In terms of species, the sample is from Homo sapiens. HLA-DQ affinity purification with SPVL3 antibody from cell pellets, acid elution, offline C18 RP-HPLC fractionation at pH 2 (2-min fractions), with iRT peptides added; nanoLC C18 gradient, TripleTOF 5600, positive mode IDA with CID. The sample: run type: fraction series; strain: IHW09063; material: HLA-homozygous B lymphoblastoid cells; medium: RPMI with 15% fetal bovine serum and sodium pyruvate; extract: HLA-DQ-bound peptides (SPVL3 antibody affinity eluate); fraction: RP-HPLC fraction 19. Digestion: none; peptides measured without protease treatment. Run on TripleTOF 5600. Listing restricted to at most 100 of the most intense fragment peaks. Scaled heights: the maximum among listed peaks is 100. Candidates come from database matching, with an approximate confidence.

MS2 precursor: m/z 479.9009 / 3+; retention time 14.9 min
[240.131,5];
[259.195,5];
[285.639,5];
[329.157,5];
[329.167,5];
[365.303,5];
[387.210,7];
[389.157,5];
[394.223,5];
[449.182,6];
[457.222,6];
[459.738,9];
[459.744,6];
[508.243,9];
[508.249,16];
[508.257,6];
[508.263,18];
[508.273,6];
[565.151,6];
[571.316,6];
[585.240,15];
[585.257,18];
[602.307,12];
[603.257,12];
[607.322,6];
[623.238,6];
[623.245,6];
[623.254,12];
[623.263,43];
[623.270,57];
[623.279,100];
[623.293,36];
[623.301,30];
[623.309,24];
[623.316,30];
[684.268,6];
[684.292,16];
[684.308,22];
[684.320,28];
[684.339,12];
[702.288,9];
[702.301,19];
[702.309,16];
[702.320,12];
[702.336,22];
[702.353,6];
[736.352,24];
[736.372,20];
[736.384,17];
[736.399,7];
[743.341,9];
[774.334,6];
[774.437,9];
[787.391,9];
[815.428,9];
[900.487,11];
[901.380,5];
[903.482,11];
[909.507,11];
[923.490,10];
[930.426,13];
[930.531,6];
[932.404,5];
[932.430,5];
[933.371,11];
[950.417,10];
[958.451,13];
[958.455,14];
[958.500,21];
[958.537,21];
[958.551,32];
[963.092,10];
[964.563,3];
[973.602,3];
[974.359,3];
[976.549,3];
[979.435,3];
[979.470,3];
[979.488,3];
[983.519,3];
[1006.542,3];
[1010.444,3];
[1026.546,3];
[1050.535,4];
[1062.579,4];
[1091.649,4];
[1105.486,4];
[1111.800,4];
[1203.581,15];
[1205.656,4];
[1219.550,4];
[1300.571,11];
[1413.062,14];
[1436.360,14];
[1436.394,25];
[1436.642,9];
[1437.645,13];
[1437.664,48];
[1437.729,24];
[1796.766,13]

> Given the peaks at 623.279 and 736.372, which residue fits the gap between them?
Gap of 113.093 observed, consistent with residue mass 113.084 for leucine or isoleucine (L/I).

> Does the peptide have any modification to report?
No, none.

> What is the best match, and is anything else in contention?
SFSHGSVIDGRFE
Conf.: very high, 99%

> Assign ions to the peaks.
y4 = 508.249; y5 = 623.279; y6 = 736.372; y9 = 979.488; y11 = 1203.581; y11++ = 602.307; b6 = 603.257; b7 = 702.320; b8 = 815.428; b9 = 930.426; b6-H2O = 585.240; b7-H2O = 684.308; precursor = 1437.664

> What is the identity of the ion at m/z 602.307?
The peak at m/z 602.307 is assigned to y11++, which represents the last 11 residues (SHGSVIDGRFE), charge 2+.